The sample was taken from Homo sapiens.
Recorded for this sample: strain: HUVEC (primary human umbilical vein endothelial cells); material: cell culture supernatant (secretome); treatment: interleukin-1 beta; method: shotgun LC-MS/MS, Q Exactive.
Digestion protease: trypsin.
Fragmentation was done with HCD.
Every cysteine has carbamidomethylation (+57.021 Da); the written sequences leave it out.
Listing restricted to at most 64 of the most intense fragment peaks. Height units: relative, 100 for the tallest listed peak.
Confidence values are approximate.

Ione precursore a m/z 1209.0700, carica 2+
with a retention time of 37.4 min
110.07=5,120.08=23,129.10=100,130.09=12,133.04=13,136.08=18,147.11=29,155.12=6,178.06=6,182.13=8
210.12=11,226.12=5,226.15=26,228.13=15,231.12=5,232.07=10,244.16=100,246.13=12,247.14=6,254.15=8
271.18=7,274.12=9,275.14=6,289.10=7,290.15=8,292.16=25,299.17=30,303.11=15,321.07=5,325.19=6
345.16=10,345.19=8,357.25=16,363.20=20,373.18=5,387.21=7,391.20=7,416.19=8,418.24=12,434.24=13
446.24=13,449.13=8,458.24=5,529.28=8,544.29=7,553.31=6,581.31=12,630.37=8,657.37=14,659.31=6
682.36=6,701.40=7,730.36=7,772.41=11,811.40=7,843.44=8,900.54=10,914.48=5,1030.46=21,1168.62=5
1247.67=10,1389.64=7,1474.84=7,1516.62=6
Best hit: YKAAFTECCQAADKAACLLPK at M+1 (low) or YKAAFTECCQ[Deamidated]AADKAACLLPK (very low)
Either deamidation, or the instrument picked a heavier isotope.
Protein: Albumin (ALB, P02768); Species: Homo sapiens; Precursor neutral mass: 2416.125 Da (M+1 peak)
Fragment ions under the best match:
120.08: Imm-F
129.10: y1-H2O
130.09: y1-NH3
133.04: Imm-C(cam)
136.08: Imm-Y
147.11: y1
226.15: y2-H2O
232.07: int. AC
244.16: y2
246.13: int. CL-CO
271.18: int. KAA
274.12: int. CL
275.14: b2-NH3
289.10: int. CQ
290.15: int. AAF
292.16: b2
303.11: int. AAC
321.07: int. CC
345.16: int. ACL
345.19: b3-H2O
357.25: y3
363.20: b3
387.21: int. CLL
391.20: int. AAFT
416.19: int. AACL
418.24: int. KAAF
434.24: b4
449.13: int. CCQ
458.24: int. ACLL
553.31: a5
581.31: b5
630.37: y5
682.36: b6
701.40: y6
811.40: b7
900.54: y8
1030.46: b18^2
1516.62: b13